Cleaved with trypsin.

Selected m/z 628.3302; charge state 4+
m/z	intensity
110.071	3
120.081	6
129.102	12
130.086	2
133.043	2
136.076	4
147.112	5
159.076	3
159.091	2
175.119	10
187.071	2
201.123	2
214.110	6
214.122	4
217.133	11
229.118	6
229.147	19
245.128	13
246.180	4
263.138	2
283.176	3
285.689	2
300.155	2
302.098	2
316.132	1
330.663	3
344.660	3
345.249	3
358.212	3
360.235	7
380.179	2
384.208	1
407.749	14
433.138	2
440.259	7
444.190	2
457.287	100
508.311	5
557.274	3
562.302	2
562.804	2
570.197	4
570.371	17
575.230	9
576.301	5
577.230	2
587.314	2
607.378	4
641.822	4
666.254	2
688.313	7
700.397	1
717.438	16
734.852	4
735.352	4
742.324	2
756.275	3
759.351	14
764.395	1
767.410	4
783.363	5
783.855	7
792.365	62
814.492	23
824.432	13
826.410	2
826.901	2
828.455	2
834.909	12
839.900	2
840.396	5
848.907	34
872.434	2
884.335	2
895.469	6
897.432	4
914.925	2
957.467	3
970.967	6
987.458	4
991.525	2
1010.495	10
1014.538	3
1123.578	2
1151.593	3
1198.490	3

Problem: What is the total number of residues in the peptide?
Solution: Number of residues: 22.

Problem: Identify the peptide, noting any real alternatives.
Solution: KSGINSLQWHMGEDIPFIPGKR
Assignment confidence: 99%

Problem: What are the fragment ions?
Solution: 110.071 = imm. H | 120.081 = imm. F | 159.076 = int GE-CO | 159.091 = imm. W | 175.119 = y1 | 187.071 = int GE | 201.123 = int SL | 217.133 = int PF-CO | 229.118 = int DI | 229.147 = y4++ | 245.128 = int PF | 283.176 = int PGK | 285.689 = y5++ | 302.098 = int GED | 358.212 = int IPF | 360.235 = y3 | 407.749 = y7++ | 433.138 = int MGED | 440.259 = y4-NH3 | 457.287 = y4 | 570.371 = y5 | 576.301 = b10++ | 587.314 = b6 | 641.822 = b11++ | 700.397 = b7 | 717.438 = y6 | 734.852 = b13++ | 735.352 = b13++ iso1 | 783.363 = b14-H2O++ | 783.855 = b14-NH3++ | 792.365 = b14++ | 814.492 = y7 | 828.455 = b8 | 839.900 = b15-H2O++ | 840.396 = b15-NH3++ | 848.907 = b15++ | 897.432 = b16++ | 970.967 = b17++ | 1014.538 = b9 | 1151.593 = b10

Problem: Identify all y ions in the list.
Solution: y1, y3, y4, y5, y6 and y7.

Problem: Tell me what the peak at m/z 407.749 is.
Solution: The ion y7++ gives the peak at m/z 407.749; it corresponds to the last 7 residues (PFIPGKR), charge 2+.